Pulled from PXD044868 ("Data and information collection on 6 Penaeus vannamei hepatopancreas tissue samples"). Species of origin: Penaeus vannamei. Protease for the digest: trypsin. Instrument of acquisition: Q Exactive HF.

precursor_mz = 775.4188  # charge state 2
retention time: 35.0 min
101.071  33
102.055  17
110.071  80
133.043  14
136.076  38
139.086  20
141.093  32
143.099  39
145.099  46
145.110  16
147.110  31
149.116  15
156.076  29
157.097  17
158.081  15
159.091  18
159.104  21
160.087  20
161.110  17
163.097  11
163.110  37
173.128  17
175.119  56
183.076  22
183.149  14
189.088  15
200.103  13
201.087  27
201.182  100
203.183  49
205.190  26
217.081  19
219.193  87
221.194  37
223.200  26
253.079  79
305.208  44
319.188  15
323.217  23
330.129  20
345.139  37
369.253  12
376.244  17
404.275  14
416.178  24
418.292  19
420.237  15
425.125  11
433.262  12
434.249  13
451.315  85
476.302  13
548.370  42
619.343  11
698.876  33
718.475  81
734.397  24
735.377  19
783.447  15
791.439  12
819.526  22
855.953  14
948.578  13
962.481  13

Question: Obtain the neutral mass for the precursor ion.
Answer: 1548.823 Da, which is the difference m/z − 1.00728 multiplied by 2.

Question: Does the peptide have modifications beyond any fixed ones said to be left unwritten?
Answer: Yes, the following: an iTRAQ 8-plex tag on K11.

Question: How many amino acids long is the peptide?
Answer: It has 11 residues.

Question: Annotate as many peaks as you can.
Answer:
451.315,y1
718.475,y4
819.526,y5
948.578,y6
217.081,b2
345.139,b3
416.178,b4
189.088,a2
101.071,imm Q
102.055,imm E
159.091,imm W

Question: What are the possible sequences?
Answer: SEQAWETPGLK(+304.21) (0.90)